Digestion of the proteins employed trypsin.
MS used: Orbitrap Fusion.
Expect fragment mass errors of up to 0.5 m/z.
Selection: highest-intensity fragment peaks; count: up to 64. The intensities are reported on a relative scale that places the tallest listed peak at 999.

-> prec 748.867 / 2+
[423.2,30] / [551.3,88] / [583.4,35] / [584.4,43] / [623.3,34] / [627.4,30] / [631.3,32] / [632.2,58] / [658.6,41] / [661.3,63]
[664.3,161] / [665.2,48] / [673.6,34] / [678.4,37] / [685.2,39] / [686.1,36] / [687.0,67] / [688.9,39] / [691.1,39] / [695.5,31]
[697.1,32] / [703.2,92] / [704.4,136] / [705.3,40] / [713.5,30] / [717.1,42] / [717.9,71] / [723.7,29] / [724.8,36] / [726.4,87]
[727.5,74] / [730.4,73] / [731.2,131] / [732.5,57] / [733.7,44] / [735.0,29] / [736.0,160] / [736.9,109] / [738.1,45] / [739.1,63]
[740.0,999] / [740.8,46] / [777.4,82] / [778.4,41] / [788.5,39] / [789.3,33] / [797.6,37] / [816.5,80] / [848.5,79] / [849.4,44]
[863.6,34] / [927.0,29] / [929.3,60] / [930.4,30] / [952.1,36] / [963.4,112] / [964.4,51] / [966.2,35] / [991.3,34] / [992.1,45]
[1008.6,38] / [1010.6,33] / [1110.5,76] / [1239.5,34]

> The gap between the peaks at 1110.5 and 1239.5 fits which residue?
Spacing 129.0 -> glutamate (E), residue mass 129.0.

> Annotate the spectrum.
y3 423.2
y4 551.3
y5 664.3
y6 777.4
y7 848.5
y8 963.4
y9 1110.5
y10 1239.5
b5-H2O 631.3
b5-NH3 632.2
b6-NH3 703.2
b7-NH3 816.5
b8-NH3 929.3
prec-H2O 2+ 740.0
y5 M+1 665.2
y6 M+1 778.4
y7 M+1 849.4
b8-NH3 M+1 930.4
y8 M+1 964.4

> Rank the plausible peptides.
  QEEFDALLQEFK 99%

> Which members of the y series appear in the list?
y3, y4, y5, y6, y7, y8, y9 and y10.

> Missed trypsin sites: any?
Zero.

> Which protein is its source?
magnesium-protoporphyrin IX monomethyl ester (oxidative) cyclase (KP509_04G007600, A0A8T2UQ50), residues 125 to 136; it is shared, with other genes numbering 1.